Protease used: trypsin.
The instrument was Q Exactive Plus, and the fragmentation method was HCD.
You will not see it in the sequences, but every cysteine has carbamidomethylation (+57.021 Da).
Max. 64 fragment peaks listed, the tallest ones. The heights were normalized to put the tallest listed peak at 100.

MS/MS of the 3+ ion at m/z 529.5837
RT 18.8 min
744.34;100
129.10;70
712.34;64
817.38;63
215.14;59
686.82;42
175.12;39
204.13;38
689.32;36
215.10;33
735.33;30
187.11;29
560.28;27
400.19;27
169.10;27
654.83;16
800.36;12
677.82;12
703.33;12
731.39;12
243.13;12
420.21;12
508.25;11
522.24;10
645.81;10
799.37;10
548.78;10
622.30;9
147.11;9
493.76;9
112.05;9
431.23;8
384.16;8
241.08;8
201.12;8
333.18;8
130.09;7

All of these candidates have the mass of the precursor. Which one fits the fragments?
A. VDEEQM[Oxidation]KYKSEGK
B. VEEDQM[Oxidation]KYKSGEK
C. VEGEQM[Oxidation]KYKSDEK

A, sequence VDEEQM[Oxidation]KYKSEGK.

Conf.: 99%
Annotated peaks:
* 129.10 = y1-H2O+
* 130.09 = y1-NH3+
* 147.11 = y1+
* 187.11 = a2+
* 204.13 = y2+
* 215.10 = b2+
* 333.18 = y3+
* 420.21 = y4+
* 493.76 = y8++
* 508.25 = p-CH4SO+++
* 548.78 = y9-H2O++
* 622.30 = y10++
* 654.83 = y11-CH4SO++
* 677.82 = y11-H2O++
* 686.82 = y11++
* 712.34 = y12-CH4SO++
* 735.33 = y12-H2O++
* 744.34 = y12++